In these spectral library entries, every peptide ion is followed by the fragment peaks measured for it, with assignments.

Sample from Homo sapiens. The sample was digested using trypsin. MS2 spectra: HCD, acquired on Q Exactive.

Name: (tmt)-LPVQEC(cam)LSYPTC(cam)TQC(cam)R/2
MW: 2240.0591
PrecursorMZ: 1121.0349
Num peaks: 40
101.071 4 Imm-Q
133.043 5 Imm-C(cam)
149.781 4
158.092 3 y1-NH3
169.133 11
173.150 5
175.119 9 y1
176.160 6
178.188 31
186.153 4
188.160 4
197.128 6
230.170 100 cleaved tag
230.177 8
258.109 4
315.260 42 a1
318.123 7 y2-NH3
325.187 13 internal PVQ
335.150 4 y2
341.128 3
343.255 33 b1
401.113 5
418.138 4 internal QEC(cam)
440.308 6 b2
463.210 4 y3
511.382 3 a3
539.376 4 b3
588.244 4 internal PTC(cam)TQ
614.261 4 internal PVQEC(cam)
796.478 4 b5
905.365 4 y7-NH3
922.389 16 y7
956.508 5 b6
1085.451 7 y8
1157.628 4
1172.481 6 y9
1285.571 3 y10
1446.599 7
1650.753 3
1899.822 10
Match probability: 99%

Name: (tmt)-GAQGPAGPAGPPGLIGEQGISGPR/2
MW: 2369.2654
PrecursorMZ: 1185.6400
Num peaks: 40
138.055 11
155.081 11 internal GP
175.119 13 y1
178.189 100
230.170 31 cleaved tag
248.181 8
255.145 9 y2-NH3
259.197 9 a1
287.192 24 b1
328.162 11
329.193 10 y3
330.234 22 a2
358.229 34 b2
365.219 8 internal PPGL
416.225 9 y4
458.293 25 a3
486.289 40 b3
515.315 8 a4
543.311 35 b4
552.759 8
556.295 11
586.331 8 y6
640.365 8 b5
678.322 8
683.406 40 a6
711.400 29 b6
714.390 17 y7
728.342 10
768.422 45 b7
900.455 24 y9
908.517 19 a9
936.513 17 b9
993.534 24 b10
1013.539 11 y10
1280.697 22 y13
1377.750 26 y14
1434.769 23 y15
1602.858 20 y17
1659.879 14 y18
1827.973 8 y20
Match probability: 99%